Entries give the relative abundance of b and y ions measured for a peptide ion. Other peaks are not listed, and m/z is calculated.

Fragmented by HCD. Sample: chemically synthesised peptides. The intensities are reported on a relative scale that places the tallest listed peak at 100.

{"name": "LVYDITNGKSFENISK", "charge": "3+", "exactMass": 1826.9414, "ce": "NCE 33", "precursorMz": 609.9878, "mass_to_charge": [147.113,213.160,234.145,347.229,461.272,505.269,562.291,590.314,612.815,669.357,705.382,726.870,737.383,808.402,824.415,952.510,1009.531,1123.574,1224.622], "RelativeIntensity": [100,90,81,13,21,10,19,19,35,34,9,33,11,59,43,15,20,26,16], "label": ["y1","b2","y2","y3","y4","y9++","y10++","y5","y11++","y12++","b6","y13++","y6","y14++","y7","y8","y9","y10","y11"]}

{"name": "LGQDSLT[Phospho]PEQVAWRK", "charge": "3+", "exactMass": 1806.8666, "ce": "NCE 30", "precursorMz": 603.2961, "mass_to_charge": [147.113,171.113,299.171,303.214,330.203,394.232,414.198,489.293,507.280,560.330,597.787,654.329,659.399,697.845,755.359,787.457,847.898,1013.553], "RelativeIntensity": [15,32,18,10,6,6,13,21,83,50,13,6,34,45,47,38,100,70], "label": ["y1","b2","b3","y2","y5++","y6++","b4","y3","y8++","y4","y9++","y10++","y5","y11++","y12++","y6","y14++","y8"]}

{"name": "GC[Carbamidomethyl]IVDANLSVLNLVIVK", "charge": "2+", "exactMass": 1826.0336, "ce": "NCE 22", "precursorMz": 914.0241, "mass_to_charge": [147.113,218.059,246.181,331.143,359.265,430.212,458.334,545.239,571.418,616.276,685.461,730.319,748.956,798.545,805.498,843.403,897.613,930.435,984.645,1029.503,1097.729,1142.587,1211.772,1256.630,1282.809,1369.714,1397.836,1468.783,1496.905,1581.867,1609.989,1680.935], "RelativeIntensity": [23,44,37,87,65,45,25,19,9,32,32,16,9,43,10,38,27,8,100,7,35,6,42,3,23,6,49,9,24,5,2,3], "label": ["y1","b2","y2","b3","y3","b4","y4","b5","y5","b6","y6","b7","y14++","y7","y15++","b8","y8","b9","y9","b10","y10","b11","y11","b12","y12","b13","y13","b14","y14","b15","y15","b16"]}

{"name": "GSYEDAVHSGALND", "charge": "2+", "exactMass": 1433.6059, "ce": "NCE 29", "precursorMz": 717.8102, "mass_to_charge": [134.045,145.061,248.088,308.124,361.172,713.321,812.390,859.358,883.427,946.390,998.454,1074.449,1127.496,1187.533], "RelativeIntensity": [5,5,100,12,11,32,19,10,20,9,62,91,46,79], "label": ["y1","b2","y2","b3","y3","y7","y8","b8","y9","b9","y10","b11","y11","b12"]}

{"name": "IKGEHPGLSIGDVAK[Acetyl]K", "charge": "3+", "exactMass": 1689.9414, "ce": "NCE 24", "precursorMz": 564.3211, "mass_to_charge": [147.113,242.186,317.218,360.195,386.732,388.255,416.737,460.253,487.324,516.795,545.306,563.827,565.309,602.351,602.820,632.356,652.354,659.372,687.872,719.383,725.388,772.456,772.925,789.436,832.468,859.488,919.500,972.572,1029.594,1126.647], "RelativeIntensity": [3,6,3,5,4,5,12,13,7,21,7,57,25,6,7,4,4,36,3,2,100,8,7,28,3,12,5,2,2,4], "label": ["y1","b2","y2","b7++","y7++","y3","b8++","b9++","y4","b10++","b11++","y11++","b5","y5","b12++","y12++","b13++","y6","b14++","b7","y14++","y7","b15++","y15++","b8","y8","b9","y9","y10","y11"]}

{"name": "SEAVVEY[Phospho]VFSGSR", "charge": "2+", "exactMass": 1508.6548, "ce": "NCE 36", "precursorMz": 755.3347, "mass_to_charge": [175.119,217.082,262.151,288.119,319.172,387.187,406.204,486.256,512.710,553.273,652.341,895.371,1024.414,1123.482,1222.550,1293.588], "RelativeIntensity": [23,88,3,100,10,17,21,3,3,23,16,30,41,88,14,9], "label": ["y1","b2","y2","b3","y3","b4","y4","b5","y8++","y5","y6","y7","y8","y9","y10","y11"]}